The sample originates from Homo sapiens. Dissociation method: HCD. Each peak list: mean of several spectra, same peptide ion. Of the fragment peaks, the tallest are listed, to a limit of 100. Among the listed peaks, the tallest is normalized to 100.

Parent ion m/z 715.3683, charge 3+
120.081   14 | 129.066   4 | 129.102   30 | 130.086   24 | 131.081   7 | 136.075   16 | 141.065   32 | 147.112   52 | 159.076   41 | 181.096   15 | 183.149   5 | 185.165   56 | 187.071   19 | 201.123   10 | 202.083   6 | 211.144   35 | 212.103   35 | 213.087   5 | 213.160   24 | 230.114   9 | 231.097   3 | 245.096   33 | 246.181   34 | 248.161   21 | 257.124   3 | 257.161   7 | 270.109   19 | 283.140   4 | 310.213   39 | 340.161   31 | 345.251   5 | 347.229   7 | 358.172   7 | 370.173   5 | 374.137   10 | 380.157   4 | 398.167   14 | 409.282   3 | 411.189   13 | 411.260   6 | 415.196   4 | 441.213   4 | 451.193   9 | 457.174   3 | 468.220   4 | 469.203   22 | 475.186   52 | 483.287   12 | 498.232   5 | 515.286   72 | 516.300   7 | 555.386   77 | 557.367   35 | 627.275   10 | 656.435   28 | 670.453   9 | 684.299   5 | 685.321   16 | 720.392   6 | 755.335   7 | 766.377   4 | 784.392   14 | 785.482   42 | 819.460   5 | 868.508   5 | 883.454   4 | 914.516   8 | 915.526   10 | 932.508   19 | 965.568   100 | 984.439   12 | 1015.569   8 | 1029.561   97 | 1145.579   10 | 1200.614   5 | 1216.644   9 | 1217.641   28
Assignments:
- 965.568: y9-64
- 1029.561: y9
- 555.386: y5
- 515.286: y9^2
- 185.165: internal-LV-28
- 475.186: internal-PM[Oxidation]ET
- 147.112: y1
- 785.482: y7
- 159.076: b2
- 310.213: internal-PLV
- 212.103: internal-QT-18
- 211.144: internal-LP
- 246.181: y2
- 245.096: internal-PM[Oxidation]
- 141.065: b2-18
- 129.102: y1-18
- 656.435: y6
- 213.160: internal-LV
- 130.086: y1-17
- 469.203: b6-18
- 187.071: internal-EG
- 270.109: b3-18
- 932.508: y8
- 685.321: internal-PM[Oxidation]ETPL
- 398.167: b5-18
- 483.287: y9-64^2
- 984.439: b12-18
- 627.275: b8-18
- 374.137: internal-PM[Oxidation]E
- 230.114: internal-QT
- 131.081: a2
- 358.172: internal-TGAQ
- 755.335: b10-18
- 411.260: internal-TPLV
- 213.087: internal-TE-18
- 684.299: b9-18
- 345.251: y3
- 183.149: internal-LP-28
- 868.508: y8-64
- 129.066: internal-GA
- 409.282: internal-PLVV
- 231.097: internal-TE
- 257.124: internal-GAQ
Match: GTEGAAGTGAQTLPM[Oxidation]ETPLVVK
How sure: fairly high
PTMs: oxidation on M15 | Intensity explained: 77% | Bonds covered: 9 of 21 | Source protein: Serpin A12 (SERPINA12, Q8IW75) | Position in protein: 364-385 | Organism: Homo sapiens | Residues the ladder does not order: G1-T2, E3-L13, P18-L19